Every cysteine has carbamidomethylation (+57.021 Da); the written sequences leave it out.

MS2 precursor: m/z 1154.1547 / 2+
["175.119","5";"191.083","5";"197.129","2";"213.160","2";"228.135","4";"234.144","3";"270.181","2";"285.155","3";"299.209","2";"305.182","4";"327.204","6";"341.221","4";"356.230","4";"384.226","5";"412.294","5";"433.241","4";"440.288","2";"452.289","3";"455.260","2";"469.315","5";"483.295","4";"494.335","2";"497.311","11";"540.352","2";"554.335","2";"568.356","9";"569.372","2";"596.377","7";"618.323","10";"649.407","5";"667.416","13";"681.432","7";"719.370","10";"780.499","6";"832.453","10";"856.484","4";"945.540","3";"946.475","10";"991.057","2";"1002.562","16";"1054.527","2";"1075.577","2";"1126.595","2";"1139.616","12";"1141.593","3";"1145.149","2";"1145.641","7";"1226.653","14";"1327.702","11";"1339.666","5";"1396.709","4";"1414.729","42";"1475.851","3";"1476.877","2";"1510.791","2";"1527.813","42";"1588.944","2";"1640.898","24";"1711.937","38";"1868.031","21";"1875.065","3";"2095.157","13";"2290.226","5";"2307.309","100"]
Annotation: 234.144 -> y2 +SK, 305.182 -> y3 +A, 433.241 -> y4 +Q, 618.323 -> y6 +GQ, 719.370 -> y7 +T, 832.453 -> y8 +L, 945.540 -> y9 +L, 1002.562 -> y10 +G, 1139.616 -> y11 +H, 1226.653 -> y12 +S, 1327.702 -> y13 +T, 1414.729 -> y14 +S, 1527.813 -> y15 +I, 1640.898 -> y16 +I, 1711.937 -> y17 +A, 1868.031 -> y19 +GV, 991.057 -> y20^2 +L, 2095.157 -> y22 +GG, 213.160 -> b2 +VL, 270.181 -> b3 +G, 327.204 -> b4 +G, 440.288 -> b5 +L, 497.311 -> b6 +G, 596.377 -> b7 +V, 667.416 -> b8 +A, 780.499 -> b9 +I, 1475.851 -> b16, 1588.944 -> b17 +L, 1875.065 -> b20 +TGQ, 1396.709 -> y14-18, 1510.791 -> y15-17, 649.407 -> b8-18, 299.209 -> a4, 412.294 -> a5, 469.315 -> a6, 1145.149 -> parent-18^2, 1145.641 -> parent-17^2, 2307.309 -> parent, 228.135 -> internal LGG, 285.155 -> internal GGLG, 341.221 -> internal LGGL
Peptide: VLGGLGVAIISTSHGLLTGQQASK - confident, 99%
Mods: none | Formula: C101H175N29O32 | Theoretical neutral mass: 2306.2958 Da | Explained intensity: 84% | Backbone bonds with an ion: 20 of 23 | Taxon: Streptomyces rimosus | Measured neutral mass: 2306.295 Da | Residues the ladder does not order: V1-L2, G19-Q20, S23-K24

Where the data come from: The sample comes from Streptomyces rimosus subsp. rimosus. Experimental condition: material: cells. The sample was digested using trypsin. Data acquired on Q Exactive HF. The software merged each recognised isotope cluster into one peak at charge 1.